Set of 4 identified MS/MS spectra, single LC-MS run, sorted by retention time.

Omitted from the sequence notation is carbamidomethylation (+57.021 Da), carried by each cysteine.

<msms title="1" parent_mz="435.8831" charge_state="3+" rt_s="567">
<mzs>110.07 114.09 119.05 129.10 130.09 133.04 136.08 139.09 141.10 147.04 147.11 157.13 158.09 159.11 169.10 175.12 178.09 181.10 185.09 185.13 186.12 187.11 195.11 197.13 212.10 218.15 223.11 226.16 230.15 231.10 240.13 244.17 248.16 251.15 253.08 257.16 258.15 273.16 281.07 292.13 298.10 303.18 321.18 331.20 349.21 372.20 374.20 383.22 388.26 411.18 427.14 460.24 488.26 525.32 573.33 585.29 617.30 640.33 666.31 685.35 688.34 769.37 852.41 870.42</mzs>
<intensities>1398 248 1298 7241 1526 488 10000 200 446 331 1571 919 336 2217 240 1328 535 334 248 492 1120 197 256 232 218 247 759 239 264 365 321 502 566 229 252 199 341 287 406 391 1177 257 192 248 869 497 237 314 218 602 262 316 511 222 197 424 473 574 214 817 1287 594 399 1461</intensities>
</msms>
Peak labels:
147.11 y1
248.16 y2
349.21 y3
640.33 y5
769.37 y6
870.42 y7
666.31 b6
129.10 y1-H2O
130.09 y1-NH3
230.15 y2-H2O
331.20 y3-H2O
460.24 y4-NH3
852.41 y7-H2O
223.11 a2
273.16 int(SGK)
374.20 int(SGKT)
136.08 imm. Y
Peptide: YSGKTEYQTTK
Confidence in the match: 0.99

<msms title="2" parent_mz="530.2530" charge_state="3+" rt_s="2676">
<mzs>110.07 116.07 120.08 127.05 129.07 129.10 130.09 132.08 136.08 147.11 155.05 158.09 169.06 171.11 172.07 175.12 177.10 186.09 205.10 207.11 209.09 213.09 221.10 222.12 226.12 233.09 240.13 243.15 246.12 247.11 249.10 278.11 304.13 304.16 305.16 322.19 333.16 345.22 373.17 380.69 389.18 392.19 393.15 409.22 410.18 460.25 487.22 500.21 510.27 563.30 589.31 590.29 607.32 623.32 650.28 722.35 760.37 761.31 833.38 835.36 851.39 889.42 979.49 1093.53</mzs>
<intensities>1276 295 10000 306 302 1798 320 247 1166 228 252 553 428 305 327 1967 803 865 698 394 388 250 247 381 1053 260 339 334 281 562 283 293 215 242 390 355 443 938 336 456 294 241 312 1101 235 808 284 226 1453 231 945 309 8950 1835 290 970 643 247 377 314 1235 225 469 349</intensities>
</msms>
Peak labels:
175.12 y1
322.19 y2
409.22 y3
510.27 y4
607.32 y5
304.16 y5++
722.35 y6
851.39 y7
979.49 y8
1093.53 y9
205.10 b2
333.16 b3
158.09 y1-NH3
392.19 y3-NH3
589.31 y5-H2O
590.29 y5-NH3
833.38 y7-H2O
177.10 a2
305.16 a3
186.09 int(GQ)
213.09 int(DP)
243.15 int(NK)
278.11 int(YN)
373.17 int(KED)
487.22 int(NKED)
120.08 imm. F
136.08 imm. Y
Peptide: FGQYNKEDPTSFR
Confidence in the match: 0.99

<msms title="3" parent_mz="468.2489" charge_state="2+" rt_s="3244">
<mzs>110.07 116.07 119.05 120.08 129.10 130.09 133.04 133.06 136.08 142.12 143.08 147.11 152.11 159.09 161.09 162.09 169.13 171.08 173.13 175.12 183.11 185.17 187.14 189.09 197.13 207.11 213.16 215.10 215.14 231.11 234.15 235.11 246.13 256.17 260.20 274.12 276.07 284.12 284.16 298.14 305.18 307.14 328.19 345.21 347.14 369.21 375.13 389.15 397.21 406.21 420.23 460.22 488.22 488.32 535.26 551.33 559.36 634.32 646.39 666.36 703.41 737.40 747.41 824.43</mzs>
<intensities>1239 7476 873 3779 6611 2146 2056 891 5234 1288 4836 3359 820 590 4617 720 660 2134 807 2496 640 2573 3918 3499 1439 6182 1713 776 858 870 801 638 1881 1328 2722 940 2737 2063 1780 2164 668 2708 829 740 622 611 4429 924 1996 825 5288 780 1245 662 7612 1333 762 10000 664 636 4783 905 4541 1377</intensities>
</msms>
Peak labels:
147.11 y1
260.20 y2
420.23 y3
535.26 y4
634.32 y5
747.41 y6
189.09 b2
129.10 y1-H2O
130.09 y1-NH3
171.08 b2-H2O
284.16 b3-H2O
161.09 a2
328.19 int(IVD)
375.13 int(VDC)
389.15 int(DCL)
488.22 int(IVDC)
133.04 imm. C(cam)
Peptide: STIVDCLK
Confidence in the match: 0.99

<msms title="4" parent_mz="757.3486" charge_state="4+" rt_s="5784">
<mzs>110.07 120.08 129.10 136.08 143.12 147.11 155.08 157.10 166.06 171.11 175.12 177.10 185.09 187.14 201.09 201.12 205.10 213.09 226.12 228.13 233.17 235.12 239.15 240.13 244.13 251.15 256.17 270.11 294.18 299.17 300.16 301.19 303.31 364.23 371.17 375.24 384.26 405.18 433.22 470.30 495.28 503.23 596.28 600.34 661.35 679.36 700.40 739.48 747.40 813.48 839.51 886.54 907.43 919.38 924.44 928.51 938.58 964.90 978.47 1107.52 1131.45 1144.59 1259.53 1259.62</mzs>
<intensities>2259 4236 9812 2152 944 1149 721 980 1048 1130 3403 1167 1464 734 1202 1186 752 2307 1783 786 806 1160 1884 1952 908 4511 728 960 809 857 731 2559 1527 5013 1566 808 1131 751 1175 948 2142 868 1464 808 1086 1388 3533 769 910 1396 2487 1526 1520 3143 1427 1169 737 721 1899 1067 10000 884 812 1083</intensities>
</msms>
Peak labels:
175.12 y1
433.22 y4
596.28 y5
919.38 y7
1131.45 y9
251.15 b2
364.23 b3
495.28 b4
679.36 b6
924.44 b8
371.17 y6-H2O++
661.35 b6-H2O
143.12 int(AV-CO)
157.10 int(PS-CO)
171.11 int(AV)
177.10 int(GF-CO)
185.09 int(PS)
201.09 int(EA)
205.10 int(GF)
213.09 int(PD)
228.13 int(VQ)
270.11 int(PDG)
299.17 int(AVQ)
300.16 int(EAV)
405.18 int(GFEA)
110.07 imm. H
120.08 imm. F
136.08 imm. Y
Peptide: IHIMPSMNPDGFEAVQKPDCYYSNGR
Confidence in the match: 0.90

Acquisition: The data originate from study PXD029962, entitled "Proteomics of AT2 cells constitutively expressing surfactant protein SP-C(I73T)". The specimen is from Mus musculus. Sample conditions: strain: C57BL/6J; material: isolated lung alveolar type 2 cells; genotype: Sftpc I73T knock-in (I73T/CreERT). Enzyme: trypsin. Instrument: Q Exactive HF, HCD.